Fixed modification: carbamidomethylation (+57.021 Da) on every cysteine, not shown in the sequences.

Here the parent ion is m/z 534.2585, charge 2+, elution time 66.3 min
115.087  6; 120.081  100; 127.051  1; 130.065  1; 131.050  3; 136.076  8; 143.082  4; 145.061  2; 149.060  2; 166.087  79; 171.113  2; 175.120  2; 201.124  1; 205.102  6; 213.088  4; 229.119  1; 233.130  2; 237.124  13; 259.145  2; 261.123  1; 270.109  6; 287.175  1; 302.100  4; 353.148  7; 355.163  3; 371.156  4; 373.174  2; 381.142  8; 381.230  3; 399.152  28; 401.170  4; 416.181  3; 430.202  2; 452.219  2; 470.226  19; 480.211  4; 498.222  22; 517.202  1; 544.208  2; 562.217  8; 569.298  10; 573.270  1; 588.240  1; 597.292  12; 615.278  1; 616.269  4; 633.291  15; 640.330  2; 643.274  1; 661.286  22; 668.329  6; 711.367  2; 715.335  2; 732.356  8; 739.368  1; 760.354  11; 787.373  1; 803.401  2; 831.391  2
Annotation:
m/z 166.087: y1 +F
m/z 237.124: y2 +A
m/z 261.123: b2 +YP
m/z 562.217: b5 +N[Deamidated]GE
m/z 661.286: b6 +V
m/z 760.354: b7 +V
m/z 831.391: b8 +A
m/z 544.208: b5-H2O
m/z 643.274: b6-H2O
m/z 233.130: a2
m/z 633.291: a6
m/z 732.356: a7
m/z 803.401: a8
m/z 115.087: int(AA-CO)
m/z 143.082: int(AA)
m/z 171.113: int(VA)
m/z 201.124: int(EV-CO)
m/z 213.088: int(PN[Deamidated])
m/z 229.119: int(EV)
m/z 270.109: int(PN[Deamidated]G)
m/z 302.100: int(N[Deamidated]GE)
m/z 399.152: int(PN[Deamidated]GE)
m/z 401.170: int(N[Deamidated]GEV)
m/z 498.222: int(PN[Deamidated]GEV)
m/z 597.292: int(PN[Deamidated]GEVV)
m/z 120.081: Imm-F
m/z 136.076: Imm-Y
Peptide call: YPN[Deamidated]GEVVAAF, probability 95%
Modifications: deamidation on N3
Chemical formula: C50H70N10O16
Theoretical neutral mass: 1066.4971 Da
Intensity explained: 77%
Bond coverage: 6 of 9
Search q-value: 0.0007

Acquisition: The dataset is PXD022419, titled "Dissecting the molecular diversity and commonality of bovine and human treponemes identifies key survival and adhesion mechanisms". Recorded for this sample: organism: Treponema sp. T19; material: cell pellet. enzyme=trypsin. The experiment used Q Exactive as its mass spectrometer.